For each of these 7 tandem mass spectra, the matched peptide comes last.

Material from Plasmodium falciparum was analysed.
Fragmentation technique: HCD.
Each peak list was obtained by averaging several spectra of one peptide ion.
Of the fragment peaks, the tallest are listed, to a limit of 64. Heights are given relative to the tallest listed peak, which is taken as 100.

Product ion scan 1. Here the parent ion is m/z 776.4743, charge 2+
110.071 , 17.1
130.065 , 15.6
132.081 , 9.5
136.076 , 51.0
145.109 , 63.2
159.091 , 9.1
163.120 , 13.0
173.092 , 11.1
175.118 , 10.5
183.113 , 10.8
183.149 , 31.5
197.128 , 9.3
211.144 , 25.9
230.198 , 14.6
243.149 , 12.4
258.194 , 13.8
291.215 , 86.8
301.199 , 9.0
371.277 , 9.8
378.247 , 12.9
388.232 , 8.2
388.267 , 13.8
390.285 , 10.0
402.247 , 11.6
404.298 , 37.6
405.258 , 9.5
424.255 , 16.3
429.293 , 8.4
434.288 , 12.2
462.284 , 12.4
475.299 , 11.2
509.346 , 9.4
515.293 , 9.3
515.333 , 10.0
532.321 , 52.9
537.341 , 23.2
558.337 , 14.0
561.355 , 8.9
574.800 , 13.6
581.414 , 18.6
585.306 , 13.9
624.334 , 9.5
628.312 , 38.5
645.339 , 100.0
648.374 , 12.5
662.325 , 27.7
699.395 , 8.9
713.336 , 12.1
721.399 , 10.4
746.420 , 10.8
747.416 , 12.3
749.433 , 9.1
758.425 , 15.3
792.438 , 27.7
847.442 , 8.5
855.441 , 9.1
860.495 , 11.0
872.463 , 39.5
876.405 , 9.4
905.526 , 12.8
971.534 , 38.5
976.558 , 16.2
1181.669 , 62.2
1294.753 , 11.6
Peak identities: 145.109 = whole tag, 175.118 = y1, 230.198 = a1, 258.194 = b1, 371.277 = b2, 424.255 = internal-PIVN, 537.341 = internal-PIVNI, 581.414 = b4, 628.312 = y5-NH3, 645.339 = y5, 758.425 = y6, 855.441 = y7-NH3, 872.463 = y7, 971.534 = y8, 1181.669 = y10, 1294.753 = y11
Likeliest peptide: [iTRAQ4plex]-ILPIVNIPLMER (prob. 99%)
Elemental formula: C69[13C]3H126N17[15N]O17S

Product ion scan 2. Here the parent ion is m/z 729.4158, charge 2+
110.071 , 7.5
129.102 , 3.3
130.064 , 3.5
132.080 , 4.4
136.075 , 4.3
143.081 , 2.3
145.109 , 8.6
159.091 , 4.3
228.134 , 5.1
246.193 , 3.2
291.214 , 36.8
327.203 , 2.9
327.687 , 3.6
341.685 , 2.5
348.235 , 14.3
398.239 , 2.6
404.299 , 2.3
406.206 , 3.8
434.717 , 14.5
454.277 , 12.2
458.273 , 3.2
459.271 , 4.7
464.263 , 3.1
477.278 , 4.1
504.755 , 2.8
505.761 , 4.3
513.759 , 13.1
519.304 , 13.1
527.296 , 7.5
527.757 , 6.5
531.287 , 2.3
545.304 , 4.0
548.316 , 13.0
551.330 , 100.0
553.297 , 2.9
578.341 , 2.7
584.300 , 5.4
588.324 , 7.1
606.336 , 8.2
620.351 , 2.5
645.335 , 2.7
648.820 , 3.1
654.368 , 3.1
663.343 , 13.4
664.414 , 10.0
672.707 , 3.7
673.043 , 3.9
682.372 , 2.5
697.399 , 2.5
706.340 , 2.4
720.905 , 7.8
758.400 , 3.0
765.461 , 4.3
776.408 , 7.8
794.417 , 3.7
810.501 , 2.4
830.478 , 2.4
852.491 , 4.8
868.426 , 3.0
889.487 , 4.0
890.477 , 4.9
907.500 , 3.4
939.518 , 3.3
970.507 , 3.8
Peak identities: 136.075 = imm Y, 145.109 = whole tag, 291.214 = y1, 454.277 = y2, 519.304 = b3, 551.330 = y3, 578.341 = a4, 588.324 = b4-H2O, 606.336 = b4, 664.414 = y4, 720.905 = precursor-NH3++, 765.461 = y5, 776.408 = b6-H2O, 794.417 = b6, 852.491 = y6, 889.487 = b7-H2O, 890.477 = b7-NH3, 907.500 = b7, 939.518 = y7
Likeliest peptide: [iTRAQ4plex]-LFNSSTLPYK[iTRAQ4plex] (prob. 99%)
Elemental formula: C63[13C]6H108N14[15N]2O18

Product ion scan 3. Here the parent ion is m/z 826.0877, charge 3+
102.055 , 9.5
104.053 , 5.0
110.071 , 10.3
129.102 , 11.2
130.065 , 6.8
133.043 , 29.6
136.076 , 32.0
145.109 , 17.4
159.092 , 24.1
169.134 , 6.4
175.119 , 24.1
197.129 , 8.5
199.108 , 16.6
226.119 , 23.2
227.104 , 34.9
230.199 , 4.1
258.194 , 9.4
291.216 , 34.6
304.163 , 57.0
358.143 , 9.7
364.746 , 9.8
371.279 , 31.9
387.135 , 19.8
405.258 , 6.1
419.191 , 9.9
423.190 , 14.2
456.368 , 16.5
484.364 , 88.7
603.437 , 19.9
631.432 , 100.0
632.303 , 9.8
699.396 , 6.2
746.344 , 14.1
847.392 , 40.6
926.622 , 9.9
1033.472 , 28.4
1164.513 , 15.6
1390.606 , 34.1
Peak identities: 102.055 = imm E, 104.053 = imm M, 133.043 = imm C(cam), 145.109 = whole tag, 159.092 = imm W, 169.134 = internal-PV-CO, 175.119 = y1, 197.129 = internal-PV, 199.108 = internal-PE-CO, 227.104 = internal-PE, 230.199 = a1, 258.194 = b1, 304.163 = y2, 358.143 = internal-PEM, 371.279 = b2, 387.135 = internal-C[Carbamidomethyl]PE, 419.191 = y3, 456.368 = a3, 484.364 = b3, 603.437 = a4, 631.432 = b4, 632.303 = y5, 746.344 = y6, 847.392 = y7, 926.622 = b7, 1033.472 = y8, 1164.513 = y9, 1390.606 = y11
Likeliest peptide: [iTRAQ4plex]-ILLFPVVC[Carbamidomethyl]PEMWTNNVDER (prob. 99%)
Elemental formula: C109[13C]3H174N27[15N]O31S2

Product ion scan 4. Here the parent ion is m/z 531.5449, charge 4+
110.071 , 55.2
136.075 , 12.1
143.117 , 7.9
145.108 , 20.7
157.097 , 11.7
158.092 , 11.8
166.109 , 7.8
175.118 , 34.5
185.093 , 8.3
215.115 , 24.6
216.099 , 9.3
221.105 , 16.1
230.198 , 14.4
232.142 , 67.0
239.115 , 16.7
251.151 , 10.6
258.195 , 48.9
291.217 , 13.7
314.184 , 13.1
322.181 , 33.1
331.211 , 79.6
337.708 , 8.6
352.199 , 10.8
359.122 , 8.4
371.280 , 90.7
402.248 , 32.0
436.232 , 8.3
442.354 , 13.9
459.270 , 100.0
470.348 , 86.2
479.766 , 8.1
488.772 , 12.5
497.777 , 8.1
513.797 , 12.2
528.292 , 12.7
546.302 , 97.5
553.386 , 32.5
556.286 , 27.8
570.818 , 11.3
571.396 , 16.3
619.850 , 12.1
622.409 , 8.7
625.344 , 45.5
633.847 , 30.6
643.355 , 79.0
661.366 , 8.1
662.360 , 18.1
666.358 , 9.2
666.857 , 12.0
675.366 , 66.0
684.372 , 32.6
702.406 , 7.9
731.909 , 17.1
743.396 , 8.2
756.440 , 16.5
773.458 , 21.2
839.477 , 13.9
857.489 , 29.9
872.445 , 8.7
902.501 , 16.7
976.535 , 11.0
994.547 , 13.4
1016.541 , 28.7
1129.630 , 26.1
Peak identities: 110.071 = imm H, 145.108 = whole tag, 157.097 = internal-VG, 158.092 = y1-NH3, 166.109 = y3++, 175.118 = y1, 185.093 = internal-PS, 215.115 = y2-NH3, 216.099 = internal-SGA, 221.105 = internal-HT-H2O, 230.198 = a1, 232.142 = y2, 239.115 = internal-HT, 251.151 = internal-LH, 258.195 = b1, 314.184 = y3-NH3, 322.181 = y7++, 331.211 = y3, 352.199 = internal-LHT, 359.122 = internal-DEN, 371.280 = b2, 402.248 = y4, 442.354 = a3, 459.270 = y5, 470.348 = b3, 488.772 = y10-H2O++, 497.777 = y10++, 528.292 = y6-H2O, 546.302 = y6, 553.386 = b4-H2O, 571.396 = b4, 625.344 = y7-H2O, 633.847 = b10++, 643.355 = y7, 666.857 = y13-H2O++, 675.366 = b11-H2O++, 684.372 = b11++, 731.909 = b12-H2O++, 756.440 = y8, 773.458 = b6, 839.477 = y9-H2O, 857.489 = y9, 902.501 = b7, 976.535 = y10-H2O, 994.547 = y10, 1016.541 = b8, 1129.630 = b9
Likeliest peptide: [iTRAQ4plex]-IIVTSDENLHTLPSGAVGR (prob. 99%)
Elemental formula: C89[13C]3H155N26[15N]O30

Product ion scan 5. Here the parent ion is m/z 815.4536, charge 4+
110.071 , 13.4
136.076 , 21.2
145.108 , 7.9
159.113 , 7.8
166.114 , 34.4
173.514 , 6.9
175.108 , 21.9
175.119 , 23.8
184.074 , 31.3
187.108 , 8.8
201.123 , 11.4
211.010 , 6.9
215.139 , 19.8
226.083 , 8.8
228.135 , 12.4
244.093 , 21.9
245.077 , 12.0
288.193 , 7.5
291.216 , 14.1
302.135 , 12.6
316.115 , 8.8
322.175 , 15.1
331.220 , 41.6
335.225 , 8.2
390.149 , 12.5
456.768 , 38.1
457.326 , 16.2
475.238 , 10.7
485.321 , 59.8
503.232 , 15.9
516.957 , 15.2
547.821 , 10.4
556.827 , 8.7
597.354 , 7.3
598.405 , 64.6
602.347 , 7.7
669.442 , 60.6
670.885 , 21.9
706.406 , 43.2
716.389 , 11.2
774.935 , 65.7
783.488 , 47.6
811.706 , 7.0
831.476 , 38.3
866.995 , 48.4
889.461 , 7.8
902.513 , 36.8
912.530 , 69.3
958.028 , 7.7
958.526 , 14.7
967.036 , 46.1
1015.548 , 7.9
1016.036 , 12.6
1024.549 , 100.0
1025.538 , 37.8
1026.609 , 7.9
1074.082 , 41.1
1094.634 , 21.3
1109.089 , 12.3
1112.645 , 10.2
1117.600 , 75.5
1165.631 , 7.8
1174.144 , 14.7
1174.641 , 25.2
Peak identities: 110.071 = imm H, 145.108 = whole tag, 159.113 = internal-SV-CO, 166.114 = y2++, 175.119 = y1, 187.108 = internal-SV, 201.123 = internal-LS, 226.083 = internal-NE-H2O, 228.135 = internal-IN, 244.093 = internal-NE, 245.077 = internal-DE, 302.135 = internal-SVD, 316.115 = internal-DEA, 331.220 = y2, 457.326 = a4, 485.321 = b4, 516.957 = y14+++, 598.405 = b5, 669.442 = b6, 670.885 = y12++, 706.406 = y13++, 716.389 = y20+++, 774.935 = y14++, 783.488 = b7, 831.476 = y15++, 866.995 = y16++, 902.513 = y17++, 912.530 = b8, 958.028 = y18-H2O++, 958.526 = y18-NH3++, 967.036 = y18++, 1015.548 = y19-H2O++, 1016.036 = y19-NH3++, 1024.549 = y19++, 1074.082 = y20++, 1094.634 = b10-H2O, 1109.089 = y21-NH3++, 1112.645 = b10, 1117.600 = y21++, 1165.631 = y22-NH3++, 1174.144 = y22++, 1174.641 = y22++ M+1
Likeliest peptide: [iTRAQ4plex]-IGGILANELSVDEAALHAAVIAINEAIDRR (prob. 99%)
Elemental formula: C139[13C]3H240N41[15N]O45

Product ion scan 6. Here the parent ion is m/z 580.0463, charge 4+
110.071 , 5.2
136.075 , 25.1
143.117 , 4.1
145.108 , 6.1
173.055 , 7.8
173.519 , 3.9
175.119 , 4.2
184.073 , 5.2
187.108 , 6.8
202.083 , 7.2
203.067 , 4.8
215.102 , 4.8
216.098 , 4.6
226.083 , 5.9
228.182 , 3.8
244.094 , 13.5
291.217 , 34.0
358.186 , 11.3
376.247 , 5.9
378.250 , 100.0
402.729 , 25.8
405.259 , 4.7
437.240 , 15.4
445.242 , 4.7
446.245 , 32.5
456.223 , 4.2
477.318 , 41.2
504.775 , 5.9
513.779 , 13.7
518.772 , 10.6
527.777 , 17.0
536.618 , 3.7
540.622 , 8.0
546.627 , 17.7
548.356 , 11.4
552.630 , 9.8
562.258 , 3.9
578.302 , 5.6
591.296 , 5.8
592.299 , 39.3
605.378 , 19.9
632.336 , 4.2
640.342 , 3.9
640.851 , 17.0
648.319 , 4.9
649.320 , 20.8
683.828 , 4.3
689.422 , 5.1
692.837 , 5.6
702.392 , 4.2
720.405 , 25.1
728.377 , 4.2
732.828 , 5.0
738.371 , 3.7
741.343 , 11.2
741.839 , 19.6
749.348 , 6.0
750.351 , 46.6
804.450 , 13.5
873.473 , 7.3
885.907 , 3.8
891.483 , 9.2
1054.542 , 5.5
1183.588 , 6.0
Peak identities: 136.075 = imm Y, 145.108 = whole tag, 184.073 = internal-SN-H2O, 187.108 = internal-VS, 202.083 = internal-SN, 203.067 = internal-DS, 215.102 = internal-DV, 216.098 = internal-EN-CO, 226.083 = internal-EN-H2O, 244.094 = internal-EN, 291.217 = y1, 378.250 = y2, 402.729 = b5++, 437.240 = b6-H2O++, 446.245 = b6++, 477.318 = y3, 518.772 = b7-H2O++, 527.777 = b7++, 548.356 = y4, 592.299 = b8++, 605.378 = y5, 649.320 = b9++, 683.828 = b10-H2O++, 689.422 = b4, 692.837 = b10++, 702.392 = y6-NH3, 741.343 = b11-H2O++, 741.839 = b11-NH3++, 750.351 = b11++, 804.450 = b5, 873.473 = b6-H2O, 891.483 = b6, 1054.542 = b7, 1183.588 = b8
Likeliest peptide: [iTRAQ4plex]-K[iTRAQ4plex]ASNDSYENSDVNGAVSK[iTRAQ4plex] (prob. 99%)
Elemental formula: C88[13C]9H157N26[15N]3O36

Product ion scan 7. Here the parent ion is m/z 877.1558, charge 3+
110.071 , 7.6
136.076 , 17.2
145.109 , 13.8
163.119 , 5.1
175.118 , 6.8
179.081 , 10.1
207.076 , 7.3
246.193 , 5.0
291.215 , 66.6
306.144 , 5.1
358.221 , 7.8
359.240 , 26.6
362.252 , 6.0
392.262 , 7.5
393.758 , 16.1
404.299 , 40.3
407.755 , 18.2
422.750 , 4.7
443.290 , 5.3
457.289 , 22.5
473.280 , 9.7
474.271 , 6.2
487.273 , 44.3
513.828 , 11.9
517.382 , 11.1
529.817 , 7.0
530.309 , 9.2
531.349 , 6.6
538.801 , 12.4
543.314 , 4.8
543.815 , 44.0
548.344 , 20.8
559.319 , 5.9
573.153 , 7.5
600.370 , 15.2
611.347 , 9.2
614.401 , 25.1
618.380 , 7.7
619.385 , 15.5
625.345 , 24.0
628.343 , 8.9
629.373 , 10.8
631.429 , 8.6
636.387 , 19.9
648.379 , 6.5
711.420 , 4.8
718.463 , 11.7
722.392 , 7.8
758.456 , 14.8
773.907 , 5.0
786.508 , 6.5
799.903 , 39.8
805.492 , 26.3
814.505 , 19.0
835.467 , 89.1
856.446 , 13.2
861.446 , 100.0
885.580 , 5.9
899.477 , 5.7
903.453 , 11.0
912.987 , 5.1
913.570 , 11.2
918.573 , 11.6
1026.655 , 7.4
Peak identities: 110.071 = imm H, 145.109 = whole tag, 291.215 = y1, 358.221 = b4++, 404.299 = y2, 407.755 = b5++, 457.289 = b6++, 513.828 = b7++, 517.382 = y3, 531.349 = b2, 573.153 = internal-C[Carbamidomethyl]HC[Carbamidomethyl]D, 600.370 = b3-H2O, 614.401 = y4-NH3, 618.380 = b3, 631.429 = y4, 718.463 = y5, 722.392 = y11++, 786.508 = a5, 799.903 = b11++, 805.492 = y6, 814.505 = b5, 856.446 = b12++, 885.580 = a6, 899.477 = y14-H2O++, 912.987 = b13++, 913.570 = b6, 918.573 = y7, 1026.655 = b7
Likeliest peptide: [iTRAQ4plex]-K[iTRAQ4plex]NSPVVLC[Carbamidomethyl]HC[Carbamidomethyl]DLLSSNIIK[iTRAQ4plex] (prob. 99%)
Elemental formula: C106[13C]9H197N30[15N]3O32S2